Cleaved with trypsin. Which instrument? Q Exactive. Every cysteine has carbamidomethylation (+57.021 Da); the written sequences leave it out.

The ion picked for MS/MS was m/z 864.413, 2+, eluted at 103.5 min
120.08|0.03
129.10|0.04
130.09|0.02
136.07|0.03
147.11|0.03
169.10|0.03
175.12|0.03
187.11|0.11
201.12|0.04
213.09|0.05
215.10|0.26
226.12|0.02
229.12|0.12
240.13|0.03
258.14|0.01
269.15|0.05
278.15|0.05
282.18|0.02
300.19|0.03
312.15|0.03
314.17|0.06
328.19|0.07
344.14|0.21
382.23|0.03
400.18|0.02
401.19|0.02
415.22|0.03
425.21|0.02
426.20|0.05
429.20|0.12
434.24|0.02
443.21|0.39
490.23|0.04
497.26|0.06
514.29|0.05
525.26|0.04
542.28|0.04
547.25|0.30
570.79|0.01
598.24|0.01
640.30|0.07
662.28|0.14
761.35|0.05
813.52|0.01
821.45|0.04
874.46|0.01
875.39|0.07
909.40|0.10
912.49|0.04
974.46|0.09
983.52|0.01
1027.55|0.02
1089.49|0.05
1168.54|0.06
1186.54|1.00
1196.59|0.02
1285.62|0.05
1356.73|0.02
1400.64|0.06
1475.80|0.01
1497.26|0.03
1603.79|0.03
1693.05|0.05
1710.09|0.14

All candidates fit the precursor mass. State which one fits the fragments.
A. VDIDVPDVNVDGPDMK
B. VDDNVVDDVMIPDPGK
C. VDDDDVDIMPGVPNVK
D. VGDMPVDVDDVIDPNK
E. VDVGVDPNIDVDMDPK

Selected: A, VDIDVPDVNVDGPDMK. For the b and y ions, the match counts are 16 for A, 2 for B, 2 for C, 1 for D and 4 for E.

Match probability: 0.99
Assigned peaks:
y11	1186.54
b4	443.21
y5	547.25
b2	215.10
int(DID)	344.14
y6	662.28
int(DI)	229.12
y8-H2O^2	429.20
a2	187.11
y9	974.46
b3	328.19
y8	875.39
int(PDVNVD)	640.30
y13	1400.64
y11-H2O	1168.54
a5	514.29
int(PD)	213.09
y10	1089.49
int(PDVN)	426.20
y7	761.35
y12	1285.62
y2	278.15
int(DI-CO)	201.12
y1-H2O	129.10
y4	490.23
int(PDVNV)	525.26
b5	542.28
y1	147.11
a3	300.19
int(DVP)	312.15
a4	415.22
b4-H2O	425.21
y1-NH3	130.09